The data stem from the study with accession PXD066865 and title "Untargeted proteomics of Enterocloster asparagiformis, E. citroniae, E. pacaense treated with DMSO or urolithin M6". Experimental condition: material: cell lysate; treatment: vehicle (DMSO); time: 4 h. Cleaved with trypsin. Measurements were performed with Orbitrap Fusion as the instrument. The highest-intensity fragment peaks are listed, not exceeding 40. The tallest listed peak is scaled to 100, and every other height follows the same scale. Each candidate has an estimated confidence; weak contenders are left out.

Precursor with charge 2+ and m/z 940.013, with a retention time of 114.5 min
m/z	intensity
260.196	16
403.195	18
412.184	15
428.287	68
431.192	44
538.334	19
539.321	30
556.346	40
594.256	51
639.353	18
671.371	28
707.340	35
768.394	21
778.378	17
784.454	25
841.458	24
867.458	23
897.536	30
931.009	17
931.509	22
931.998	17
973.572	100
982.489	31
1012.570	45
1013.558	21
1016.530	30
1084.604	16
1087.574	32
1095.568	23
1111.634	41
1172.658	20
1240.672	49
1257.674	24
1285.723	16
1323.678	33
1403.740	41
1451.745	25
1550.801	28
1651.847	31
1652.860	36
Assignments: 260.196 [y2], 412.184 [int. TFY], 428.287 [y4], 539.321 [y5-NH3], 556.346 [y5], 639.353 [b5], 671.371 [y6], 768.394 [b6], 784.454 [y7], 867.458 [b7], 897.536 [y8], 931.009 [precursor-H2O^2], 931.509 [precursor-NH3^2], 982.489 [b8], 1012.570 [y9], 1095.568 [b9], 1111.634 [y10], 1240.672 [y11], 1323.678 [b11], 1403.740 [y12], 1451.745 [b12], 1550.801 [y13], 1651.847 [y14], 1652.860 [y14 isotope]
Sequence: KVTFYEVDLLDQPALK (secure, 99%)
PTMs: none
Matched intensity: 60%
Protein's organism: Enterocloster citroniae
Precursor neutral mass: 1878.011 Da
Stretches of unproven order: K1-V2, P13-A14, L15-K16